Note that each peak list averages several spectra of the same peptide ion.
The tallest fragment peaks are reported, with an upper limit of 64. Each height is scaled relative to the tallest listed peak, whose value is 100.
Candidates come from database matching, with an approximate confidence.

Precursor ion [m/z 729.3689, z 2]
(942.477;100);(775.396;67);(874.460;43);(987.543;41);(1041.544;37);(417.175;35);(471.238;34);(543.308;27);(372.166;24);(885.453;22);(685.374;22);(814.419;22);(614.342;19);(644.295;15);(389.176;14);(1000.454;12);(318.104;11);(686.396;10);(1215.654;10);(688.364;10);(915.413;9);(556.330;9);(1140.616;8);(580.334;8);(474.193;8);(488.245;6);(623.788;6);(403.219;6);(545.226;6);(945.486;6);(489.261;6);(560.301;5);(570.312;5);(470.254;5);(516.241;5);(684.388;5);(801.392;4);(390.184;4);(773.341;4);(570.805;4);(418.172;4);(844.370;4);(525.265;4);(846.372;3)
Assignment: GMEVVGAEAAPAEVK
Estimated probability: 99%
PTMs: none
Formula: C62H104N16O22S
Calculated mass: 1456.7232 Da
Bonds covered: 8 of 14
Assignments: 318.104 is b(3); 389.176 is a(4); 390.184 is a(4) M+1; 417.175 is b(4); 418.172 is b(4) M+1; 488.245 is a(5); 516.241 is b(5); 543.308 is y(5); 570.805 is y(12)++; 614.342 is y(6); 644.295 is b(7); 685.374 is y(7); 773.341 is b(8); 814.419 is y(8); 844.370 is b(9); 885.453 is y(9); 915.413 is b(10); 942.477 is y(10); 1041.544 is y(11); 1140.616 is y(12)

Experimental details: Sample species: Zea mays. Fragmentation type: CID.